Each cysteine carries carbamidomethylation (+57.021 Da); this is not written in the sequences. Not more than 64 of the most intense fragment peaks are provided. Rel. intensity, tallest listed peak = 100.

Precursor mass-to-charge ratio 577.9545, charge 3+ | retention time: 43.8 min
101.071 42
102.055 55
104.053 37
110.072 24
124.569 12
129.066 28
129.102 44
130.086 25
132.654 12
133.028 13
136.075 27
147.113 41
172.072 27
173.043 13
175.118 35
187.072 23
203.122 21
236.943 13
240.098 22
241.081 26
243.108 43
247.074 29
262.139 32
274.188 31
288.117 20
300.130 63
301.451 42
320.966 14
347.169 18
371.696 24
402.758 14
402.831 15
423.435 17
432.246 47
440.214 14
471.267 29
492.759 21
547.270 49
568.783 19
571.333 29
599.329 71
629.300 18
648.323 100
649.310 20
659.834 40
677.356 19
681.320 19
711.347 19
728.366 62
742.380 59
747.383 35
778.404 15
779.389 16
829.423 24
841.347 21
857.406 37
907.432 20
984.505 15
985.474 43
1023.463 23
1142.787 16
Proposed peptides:
* RLGGSQEEQVTN(+0.98)AVDK (prob. 99%)
Mods: deamidation on N12
Monoisotopic mass: 1730.8435 Da
Precursor error: -1.1 ppm
Matched intensity: 43%
Cleavages seen: 10 of 15
Neutral mass: 1730.842 Da
Order not shown by the fragments: R1-S5, A13-V14
Fragment annotation:
- y6, 648.323
- b6, 599.329
- b7, 728.366
- imm(E), 102.055
- y5, 547.270
- y4, 432.246
- y1-H2O, 129.102
- b9, 985.474
- imm(Q), 101.071
- y1, 147.113
- b8, 857.406
- y7, 747.383
- y2, 262.139
- b5, 471.267
- a6, 571.333
- y1-NH3, 130.086
- internal-TN(+0.98)A, 288.117
- b7-NH3, 711.347

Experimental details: Organism: Sus scrofa domesticus. Proteolytic enzyme: trypsin. Acquisition: HCD on Q Exactive HF.